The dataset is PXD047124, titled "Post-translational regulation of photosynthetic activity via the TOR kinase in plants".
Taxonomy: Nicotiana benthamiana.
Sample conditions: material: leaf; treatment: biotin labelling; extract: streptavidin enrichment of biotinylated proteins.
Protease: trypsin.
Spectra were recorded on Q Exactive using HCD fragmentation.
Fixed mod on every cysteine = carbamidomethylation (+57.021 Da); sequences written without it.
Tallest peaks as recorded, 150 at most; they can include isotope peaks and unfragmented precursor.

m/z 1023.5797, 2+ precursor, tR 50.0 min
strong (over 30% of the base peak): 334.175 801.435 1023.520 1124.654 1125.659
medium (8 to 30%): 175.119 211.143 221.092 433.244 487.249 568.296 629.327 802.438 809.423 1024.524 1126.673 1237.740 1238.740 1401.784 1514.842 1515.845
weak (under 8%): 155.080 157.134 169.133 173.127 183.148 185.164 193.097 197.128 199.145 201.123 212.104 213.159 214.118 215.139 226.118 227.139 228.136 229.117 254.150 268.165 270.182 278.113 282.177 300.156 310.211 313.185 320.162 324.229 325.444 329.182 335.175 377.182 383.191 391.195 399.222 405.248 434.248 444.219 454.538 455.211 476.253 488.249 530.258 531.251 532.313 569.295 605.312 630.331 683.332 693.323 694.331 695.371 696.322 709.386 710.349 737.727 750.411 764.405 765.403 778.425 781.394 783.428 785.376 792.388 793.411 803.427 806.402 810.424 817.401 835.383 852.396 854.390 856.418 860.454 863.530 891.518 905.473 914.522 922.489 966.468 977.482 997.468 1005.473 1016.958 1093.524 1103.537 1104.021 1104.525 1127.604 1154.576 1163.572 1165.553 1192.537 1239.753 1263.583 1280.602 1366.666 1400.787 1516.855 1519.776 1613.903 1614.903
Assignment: GYIVVNYIPLIPVEEISK (0.99)
Formula: C98H156N20O27
Share of listed intensity explained: 62%
Bond coverage: 9 of 17
Protein: REF/SRPP-like protein At1g67360 (LOC104242141, A0A1U7XTS9)
Protein positions: 189-206
Neutral mass: 2045.145 Da
Residues the ladder does not order: G1-Y2, N6-Y7, P9-L10, P12-V13, E14-K18
Labelled peaks: 1124.654 y10 | 801.435 y7 | 1125.659 y10 13C | 334.175 b3 | 1237.740 y11 | 433.244 b4 | 802.438 y7 13C | 1514.842 y13 | 809.423 b7 | 1515.845 y13 13C | 568.296 int. PVEEI | 1238.740 y11 13C | 221.092 b2 | 211.143 int. IP | 629.327 b6-NH3 | 792.388 b7-NH3 | 1614.903 y14 13C | 455.211 int. PVEE | 197.128 int. PV | 1613.903 y14 | 310.211 int. IPV | 1516.855 y13 13C2 | 810.424 b7 13C | 183.148 int. IP-CO | 391.195 int. NYI | 630.331 b6-NH3 13C | 405.248 a4 | 914.522 y8 | 324.229 int. IPL | 377.182 int. VNY | 278.113 int. NY | 605.312 y5 | 169.133 int. PV-CO | 905.473 b8-NH3 | 313.185 int. VVN | 783.428 y7-H2O | 532.313 b5 | 201.123 int. IS | 476.253 int. VVNY | 193.097 a2 | 185.164 int. IV-CO | 1239.753 y11 13C2 | 488.249 int. NYIP | 214.118 int. VN | 434.248 b4 13C | 173.127 int. IS-CO | 213.159 int. IV | 569.295 int. PVEEI 13C | 229.117 int. VE | 199.145 int. VV